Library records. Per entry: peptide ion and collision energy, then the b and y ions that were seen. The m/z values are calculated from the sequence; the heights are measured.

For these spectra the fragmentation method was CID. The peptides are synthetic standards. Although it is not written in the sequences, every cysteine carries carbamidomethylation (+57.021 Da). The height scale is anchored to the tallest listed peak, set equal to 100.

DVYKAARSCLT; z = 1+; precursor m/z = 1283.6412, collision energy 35
378.17	1	b3
393.18	1	y3
480.21	1	y4
506.26	1	b4
577.30	3	b5
636.31	1	y5
648.34	3	b6
707.35	2	y6
778.39	3	y7
804.44	8	b7
891.47	2	b8
906.48	2	y8
1051.50	2	b9
1069.55	5	y9
1164.58	17	b10
1168.61	100	y10

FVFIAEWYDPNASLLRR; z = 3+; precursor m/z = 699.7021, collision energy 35
247.14	7	b2
279.20	1	y4²⁺
331.22	1	y2
358.23	2	y6²⁺
394.21	9	b3
415.25	1	y7²⁺
444.30	1	y3
463.78	24	y8²⁺
507.30	5	b4
521.29	5	y9²⁺
557.39	2	y4
578.33	9	b5
602.83	26	y10²⁺
644.42	2	y5
707.38	1	b6
760.39	33	y12²⁺
795.90	53	y13²⁺
829.50	1	y7
852.45	19	y14²⁺
893.46	5	b7
925.98	100	y15²⁺
926.55	100	y8
961.99	1	b16²⁺
975.52	4	y16²⁺
1041.58	1	y9
1056.52	2	b8
1171.55	2	b9
1204.64	1	y10
1390.72	1	y11
1540.71	1	b13

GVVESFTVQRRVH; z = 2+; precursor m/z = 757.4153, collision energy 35
255.15	4	y2
256.17	7	b3
385.21	8	b4
411.25	15	y3
448.26	8	y7²⁺
472.24	6	b5
521.80	8	y8²⁺
552.30	8	b10²⁺
565.31	100	y9²⁺
567.35	11	y4
619.31	4	b6
630.35	88	b11²⁺
679.88	52	b12²⁺
695.41	8	y5
720.36	6	b7
728.90	6	y12²⁺
794.47	3	y6
819.42	3	b8
895.52	2	y7
947.48	5	b9
1042.59	2	y8
1103.58	19	b10
1129.62	2	y9
1258.67	2	y10
1259.69	5	b11
1357.73	1	y11
1358.75	1	b12
1456.80	1	y12

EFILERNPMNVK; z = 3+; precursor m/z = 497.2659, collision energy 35
147.11	2	y1
246.14	3	y4²⁺
246.18	3	y2
277.12	4	b2
294.66	44	y5²⁺
360.22	5	y3
390.20	3	b3
394.72	2	b6²⁺
429.73	86	y7²⁺
451.74	3	b7²⁺
494.26	4	y8²⁺
500.27	1	b8²⁺
503.29	1	b4
550.80	86	y9²⁺
565.79	1	b9²⁺
588.32	32	y5
607.34	31	y10²⁺
622.81	3	b10²⁺
632.33	100	b5
672.34	4	b11²⁺
680.87	2	y11²⁺
702.36	7	y6
788.43	1	b6
858.46	1	y7
902.47	1	b7
987.50	1	y8
1213.67	1	y10